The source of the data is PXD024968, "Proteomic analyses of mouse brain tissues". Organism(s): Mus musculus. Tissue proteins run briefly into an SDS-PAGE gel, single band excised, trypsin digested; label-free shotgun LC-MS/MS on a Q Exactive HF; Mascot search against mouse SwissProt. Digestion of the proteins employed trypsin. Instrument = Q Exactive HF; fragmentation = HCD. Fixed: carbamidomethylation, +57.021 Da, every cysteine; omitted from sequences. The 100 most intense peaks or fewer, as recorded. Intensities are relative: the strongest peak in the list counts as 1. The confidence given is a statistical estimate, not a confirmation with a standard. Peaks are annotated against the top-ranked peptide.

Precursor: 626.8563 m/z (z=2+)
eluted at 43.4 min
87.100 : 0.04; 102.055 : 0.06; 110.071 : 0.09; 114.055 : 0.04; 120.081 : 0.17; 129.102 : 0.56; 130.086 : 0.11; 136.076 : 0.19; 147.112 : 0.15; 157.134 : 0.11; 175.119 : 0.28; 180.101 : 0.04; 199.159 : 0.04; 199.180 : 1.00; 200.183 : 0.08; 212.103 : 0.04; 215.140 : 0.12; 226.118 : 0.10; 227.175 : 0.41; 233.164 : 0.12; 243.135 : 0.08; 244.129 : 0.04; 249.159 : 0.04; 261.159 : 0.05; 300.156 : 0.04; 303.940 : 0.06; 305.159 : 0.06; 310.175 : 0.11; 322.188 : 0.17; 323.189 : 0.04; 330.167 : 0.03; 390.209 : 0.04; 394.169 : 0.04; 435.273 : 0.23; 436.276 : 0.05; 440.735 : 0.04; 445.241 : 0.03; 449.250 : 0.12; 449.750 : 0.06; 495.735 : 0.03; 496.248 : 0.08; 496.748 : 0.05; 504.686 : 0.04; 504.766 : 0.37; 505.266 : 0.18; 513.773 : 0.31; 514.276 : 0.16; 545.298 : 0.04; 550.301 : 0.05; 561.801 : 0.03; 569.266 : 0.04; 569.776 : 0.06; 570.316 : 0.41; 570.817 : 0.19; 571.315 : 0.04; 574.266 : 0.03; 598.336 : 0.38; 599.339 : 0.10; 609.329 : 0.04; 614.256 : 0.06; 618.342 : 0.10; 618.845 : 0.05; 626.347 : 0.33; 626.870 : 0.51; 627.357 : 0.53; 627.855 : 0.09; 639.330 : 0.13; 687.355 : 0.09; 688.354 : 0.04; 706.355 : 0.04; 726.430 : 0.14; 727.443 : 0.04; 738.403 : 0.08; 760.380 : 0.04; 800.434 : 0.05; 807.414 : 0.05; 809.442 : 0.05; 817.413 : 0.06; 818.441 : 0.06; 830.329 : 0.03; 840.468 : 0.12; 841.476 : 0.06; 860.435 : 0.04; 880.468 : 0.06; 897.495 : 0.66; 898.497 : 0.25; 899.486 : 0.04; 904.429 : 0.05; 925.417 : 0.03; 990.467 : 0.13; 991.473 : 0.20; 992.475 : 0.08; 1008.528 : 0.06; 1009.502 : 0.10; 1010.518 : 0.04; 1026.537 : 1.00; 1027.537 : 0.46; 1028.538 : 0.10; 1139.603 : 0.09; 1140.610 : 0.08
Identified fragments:
  102.055 E immonium
  120.081 F immonium
  136.076 Y immonium
  175.119 y1
  199.180 a2
  200.183 a2 13C
  215.140 int. LE-CO
  227.175 b2
  233.164 int. IF-CO
  243.135 int. LE
  261.159 int. IF
  300.156 int. LEG
  305.159 y2-NH3
  322.188 y2
  323.189 y2 13C
  435.273 y3
  436.276 y3 13C
  440.735 y7-NH3^2+
  449.250 y7^2+
  449.750 y7^2+ 13C
  504.766 y8-H2O^2+
  505.266 y8-H2O^2+ 13C
  513.773 y8^2+
  514.276 y8^2+ 13C
  561.801 y9-NH3^2+
  570.316 y9^2+
  570.817 y9^2+ 13C
  571.315 y9^2+ 13C2
  598.336 y4
  599.339 y4 13C
  618.342 prec-NH3^2+
  618.845 prec-NH3^2+ 13C
  726.430 y5
  800.434 b7-H2O
  818.441 b7
  840.468 y6
  841.476 y6 13C
  880.468 y7-NH3
  897.495 y7
  898.497 y7 13C
  1008.528 y8-H2O
  1009.502 y8-NH3
  1026.537 y8
  1027.537 y8 13C
  1028.538 y8 13C2
Sequence: LLEGNKYIFR, probability 0.99
Elemental formula: C59H93N15O15; Bonds covered: 9 of 9; Measured neutral mass: 1251.698 Da